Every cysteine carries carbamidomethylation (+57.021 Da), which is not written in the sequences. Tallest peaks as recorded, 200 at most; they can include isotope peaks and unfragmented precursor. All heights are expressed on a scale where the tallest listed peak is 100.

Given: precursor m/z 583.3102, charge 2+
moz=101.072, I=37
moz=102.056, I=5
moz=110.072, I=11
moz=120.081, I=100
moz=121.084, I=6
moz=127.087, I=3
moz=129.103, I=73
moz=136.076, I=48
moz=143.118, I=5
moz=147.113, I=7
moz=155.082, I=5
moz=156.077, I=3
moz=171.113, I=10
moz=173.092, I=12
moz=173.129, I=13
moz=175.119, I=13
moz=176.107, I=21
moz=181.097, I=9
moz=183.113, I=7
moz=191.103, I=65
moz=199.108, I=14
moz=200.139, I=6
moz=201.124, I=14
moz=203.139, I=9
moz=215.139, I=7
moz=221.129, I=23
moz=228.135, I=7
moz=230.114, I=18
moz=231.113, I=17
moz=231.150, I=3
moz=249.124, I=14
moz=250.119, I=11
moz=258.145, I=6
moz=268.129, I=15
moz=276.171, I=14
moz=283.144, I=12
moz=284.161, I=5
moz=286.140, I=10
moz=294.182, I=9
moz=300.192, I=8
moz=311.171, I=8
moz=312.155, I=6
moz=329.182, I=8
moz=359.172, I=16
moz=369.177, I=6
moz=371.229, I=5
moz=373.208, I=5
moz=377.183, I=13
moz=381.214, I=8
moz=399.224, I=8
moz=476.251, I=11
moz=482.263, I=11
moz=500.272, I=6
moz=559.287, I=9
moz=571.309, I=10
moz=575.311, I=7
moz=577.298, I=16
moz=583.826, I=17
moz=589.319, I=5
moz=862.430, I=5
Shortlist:
1. FTQVTPTSLTA: 0.99
Mods: none; Chemical formula: C52H84N12O18; Explained intensity: 49%; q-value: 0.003; Organism: Equus caballus; Neutral mass: 1164.606 Da; Termini: one end was not made by the enzyme; Stretches of unproven order: F1-T2, P6-S8, T10-A11
Peak annotations:
y2 +TA	191.103
y6	589.319
b2 +FT	249.124
b3 +Q	377.183
b4 +V	476.251
b5 +T	577.298
b8 +PTS	862.430
y2-H2O	173.092
y4-H2O	373.208
y6-H2O	571.309
b2-H2O	231.113
b3-H2O	359.172
b5-H2O	559.287
a2	221.129
internal PTS-H2O	268.129
internal PTS	286.140
internal TQV-H2O	311.171
internal TQV	329.182
internal VTPT	399.224
internal PTSLT	500.272
immonium Q	101.072
immonium F	120.081
immonium F isotope	121.084

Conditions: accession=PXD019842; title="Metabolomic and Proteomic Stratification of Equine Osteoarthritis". The sample analysed here came from Equus caballus. Sample conditions: material: synovial fluid; extract: ProteoMiner depleted. Cleaved with trypsin. The peptides were measured on Q Exactive.